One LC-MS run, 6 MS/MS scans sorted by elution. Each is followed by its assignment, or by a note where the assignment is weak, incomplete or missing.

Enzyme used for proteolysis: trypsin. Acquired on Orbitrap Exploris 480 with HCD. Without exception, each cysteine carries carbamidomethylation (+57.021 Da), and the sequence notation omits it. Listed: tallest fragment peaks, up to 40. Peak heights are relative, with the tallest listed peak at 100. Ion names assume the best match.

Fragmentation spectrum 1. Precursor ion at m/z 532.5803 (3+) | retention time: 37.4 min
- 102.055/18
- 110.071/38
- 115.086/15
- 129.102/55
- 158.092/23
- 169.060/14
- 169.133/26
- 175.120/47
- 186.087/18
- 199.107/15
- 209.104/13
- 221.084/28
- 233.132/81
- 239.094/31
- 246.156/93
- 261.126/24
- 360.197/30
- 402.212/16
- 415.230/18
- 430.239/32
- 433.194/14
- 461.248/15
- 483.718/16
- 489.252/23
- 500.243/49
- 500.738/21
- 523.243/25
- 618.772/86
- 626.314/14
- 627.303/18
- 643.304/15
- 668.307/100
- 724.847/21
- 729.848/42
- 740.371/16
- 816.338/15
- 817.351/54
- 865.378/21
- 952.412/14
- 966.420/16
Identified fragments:
158.092,y1-NH3
175.120,y1
186.087,int(GGA)
233.132,a2
246.156,y2
261.126,b2
360.197,b3
461.248,b4
618.772,b10^2+
668.307,y12^2+
724.847,y13^2+
Candidate peptides:
1) M[Oxidation]LVTDRDCQTGGAR [high, 99%]
Elemental formula: C61H106N22O24S2
Precursor error: -0.1 ppm
Measured neutral mass: 1594.719 Da

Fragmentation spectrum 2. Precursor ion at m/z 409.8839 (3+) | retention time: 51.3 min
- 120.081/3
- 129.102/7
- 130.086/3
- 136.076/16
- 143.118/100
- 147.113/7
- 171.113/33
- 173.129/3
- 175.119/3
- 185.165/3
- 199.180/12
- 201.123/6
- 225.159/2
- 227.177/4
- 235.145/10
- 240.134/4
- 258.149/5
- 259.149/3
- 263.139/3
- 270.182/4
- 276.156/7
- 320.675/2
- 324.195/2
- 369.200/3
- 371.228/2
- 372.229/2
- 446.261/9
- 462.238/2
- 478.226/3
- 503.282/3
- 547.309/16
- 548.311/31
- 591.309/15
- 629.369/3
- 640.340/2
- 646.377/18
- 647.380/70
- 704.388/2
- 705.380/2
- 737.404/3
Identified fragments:
129.102,y1-H2O
130.086,y1-NH3
136.076,Y immonium
147.113,y1
201.123,y2-NH3
235.145,a2
263.139,b2
320.675,y6^2+
369.200,y7^2+
446.261,y4
503.282,y5
640.340,y6
Candidate peptides:
1) YVLDPHGEVAK [high, 99%]
Elemental formula: C56H86N14O17
Precursor error: +0.3 ppm
Measured neutral mass: 1226.630 Da

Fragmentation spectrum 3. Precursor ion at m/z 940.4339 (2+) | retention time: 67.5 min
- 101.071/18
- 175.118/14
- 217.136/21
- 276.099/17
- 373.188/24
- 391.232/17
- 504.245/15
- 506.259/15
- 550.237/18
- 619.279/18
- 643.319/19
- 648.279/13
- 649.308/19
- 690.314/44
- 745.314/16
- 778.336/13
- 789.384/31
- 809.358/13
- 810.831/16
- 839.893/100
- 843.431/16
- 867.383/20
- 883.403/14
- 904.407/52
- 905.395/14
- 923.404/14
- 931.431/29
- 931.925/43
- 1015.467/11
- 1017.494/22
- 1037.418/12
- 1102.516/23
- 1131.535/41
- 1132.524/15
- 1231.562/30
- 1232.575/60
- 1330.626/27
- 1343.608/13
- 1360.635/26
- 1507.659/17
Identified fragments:
101.071,Q immonium
175.118,y1
217.136,a2
276.099,int(QM[Oxidation])
373.188,b3
504.245,y5
619.279,y6
648.279,b5
690.314,y7
789.384,y8
809.358,y15-H2O^2+
904.407,y9
931.431,parent-H2O^2+
931.925,parent-NH3^2+
1017.494,y10
1131.535,y11
1232.575,y12
1343.608,y13-NH3
1360.635,y13
1507.659,y14
Candidate peptides:
1) MIQM[Oxidation]QTNLDVADNSGAR [high, 99%]
Elemental formula: C74H126N24O29S2
Precursor error: -1.7 ppm
Measured neutral mass: 1878.853 Da

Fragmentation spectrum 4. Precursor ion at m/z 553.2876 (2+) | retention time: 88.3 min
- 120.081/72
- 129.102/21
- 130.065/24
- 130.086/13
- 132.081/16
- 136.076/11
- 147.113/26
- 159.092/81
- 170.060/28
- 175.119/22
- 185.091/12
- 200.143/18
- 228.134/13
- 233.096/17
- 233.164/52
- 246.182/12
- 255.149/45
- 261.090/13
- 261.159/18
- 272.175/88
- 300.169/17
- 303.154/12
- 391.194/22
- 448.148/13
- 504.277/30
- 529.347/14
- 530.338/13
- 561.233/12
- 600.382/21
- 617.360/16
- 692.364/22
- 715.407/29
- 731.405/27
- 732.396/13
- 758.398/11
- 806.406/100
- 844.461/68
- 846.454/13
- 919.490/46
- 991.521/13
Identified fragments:
129.102,y1-H2O
130.086,y1-NH3
147.113,y1
159.092,W immonium
246.182,y2
272.175,a2
300.169,b2
448.148,int(NSMD)
692.364,y6
806.406,y7
919.490,y8
Candidate peptides:
1) WLNSMDIVK [high, 99%]
Elemental formula: C50H80N12O14S
Precursor error: -2.8 ppm
Measured neutral mass: 1104.561 Da

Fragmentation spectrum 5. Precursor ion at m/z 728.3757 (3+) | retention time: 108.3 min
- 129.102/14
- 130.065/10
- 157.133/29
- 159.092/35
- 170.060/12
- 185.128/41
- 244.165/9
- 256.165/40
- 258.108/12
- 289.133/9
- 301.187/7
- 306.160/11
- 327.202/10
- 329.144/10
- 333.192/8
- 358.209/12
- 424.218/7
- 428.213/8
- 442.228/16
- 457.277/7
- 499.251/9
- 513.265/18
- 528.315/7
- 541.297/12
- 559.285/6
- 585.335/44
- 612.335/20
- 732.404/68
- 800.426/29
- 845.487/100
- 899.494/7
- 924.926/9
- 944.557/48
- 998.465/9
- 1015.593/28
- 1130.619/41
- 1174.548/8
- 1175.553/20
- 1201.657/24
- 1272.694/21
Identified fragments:
800.426,y7
899.494,y8
Candidate peptides:
1) VQLIGADGENMGVVPTDQALR [low, 60%]
2) EGRIAGAGLDVFENEPAVNPK [very low, 15%]
More than one sequence is compatible with the scan.
Measured neutral mass: 2182.105 Da
Another precursor seems to contribute: ALAADAVLFGAVGGPK (2+, m/z 728.91): b2 185.128, y2 244.165, b3 256.165, y3 301.187, b4 327.202, y4 358.209, b5 442.228, y5 457.277, b6 513.265, y6 528.315, y7 585.335, b7 612.335, y8 732.404, y9 845.487, y10 944.557, y11 1015.593, y12 1130.619, y13 1201.657, y14 1272.694

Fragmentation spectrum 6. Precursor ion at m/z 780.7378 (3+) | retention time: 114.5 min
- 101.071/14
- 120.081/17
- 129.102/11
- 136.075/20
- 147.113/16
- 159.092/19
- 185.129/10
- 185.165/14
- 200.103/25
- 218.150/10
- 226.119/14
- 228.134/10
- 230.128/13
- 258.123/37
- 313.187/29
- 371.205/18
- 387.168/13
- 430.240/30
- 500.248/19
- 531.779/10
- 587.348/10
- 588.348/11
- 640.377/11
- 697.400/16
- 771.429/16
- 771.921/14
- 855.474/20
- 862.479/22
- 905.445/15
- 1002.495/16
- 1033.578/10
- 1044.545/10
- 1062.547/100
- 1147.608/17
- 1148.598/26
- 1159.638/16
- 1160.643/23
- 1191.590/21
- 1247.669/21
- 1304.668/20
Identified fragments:
101.071,Q immonium
159.092,W immonium
185.165,a2
430.240,y4
640.377,y6
697.400,y7
855.474,y9
1002.495,y10
Candidate peptides:
1) IVSWATAGVDPQIM[Oxidation]GTGPIPASR [low, 60%]
Measured neutral mass: 2339.192 Da
Another precursor seems to contribute: WALEPAEIDGVSFK (2+, m/z 781.40): y1 147.113, b2 258.123, b3 371.205, b4 500.248, y10 1062.547, y11 1191.590, y12 1304.668